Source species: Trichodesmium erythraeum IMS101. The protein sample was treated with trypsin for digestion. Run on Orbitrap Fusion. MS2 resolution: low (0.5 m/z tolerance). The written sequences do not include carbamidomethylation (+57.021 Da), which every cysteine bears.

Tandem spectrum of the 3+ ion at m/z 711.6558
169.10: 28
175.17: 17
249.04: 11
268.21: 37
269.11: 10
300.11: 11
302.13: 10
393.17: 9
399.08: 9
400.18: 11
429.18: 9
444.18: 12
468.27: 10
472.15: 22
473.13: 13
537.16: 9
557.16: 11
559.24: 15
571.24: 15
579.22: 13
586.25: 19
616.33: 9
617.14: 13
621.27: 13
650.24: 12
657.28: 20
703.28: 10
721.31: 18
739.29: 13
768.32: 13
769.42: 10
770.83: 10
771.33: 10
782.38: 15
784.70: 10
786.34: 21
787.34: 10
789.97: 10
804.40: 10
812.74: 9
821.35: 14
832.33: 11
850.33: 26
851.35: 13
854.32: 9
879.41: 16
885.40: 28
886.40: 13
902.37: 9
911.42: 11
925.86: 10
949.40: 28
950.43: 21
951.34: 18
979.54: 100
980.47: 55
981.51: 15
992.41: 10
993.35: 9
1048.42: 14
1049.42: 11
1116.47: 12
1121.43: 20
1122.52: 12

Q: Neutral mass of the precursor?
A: Computed: 2131.946 Da. Method: (m/z − 1.00728) × 3.

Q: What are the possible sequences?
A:
  M(+15.99)TNETYM(+15.99)NHPNFGLLYR: 0.99

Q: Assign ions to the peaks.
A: {"175.17": "y1", "621.27": "y5", "768.32": "y6", "979.54": "y8", "1116.47": "y9", "770.83": "y12 2+", "821.35": "y13 2+", "249.04": "b2", "739.29": "b6-NH3", "980.47": "y8 M+1"}

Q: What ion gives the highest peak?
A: m/z 979.54 is y8: the last 8 residues (PNFGLLYR), charge 1+.

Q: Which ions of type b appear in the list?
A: b2.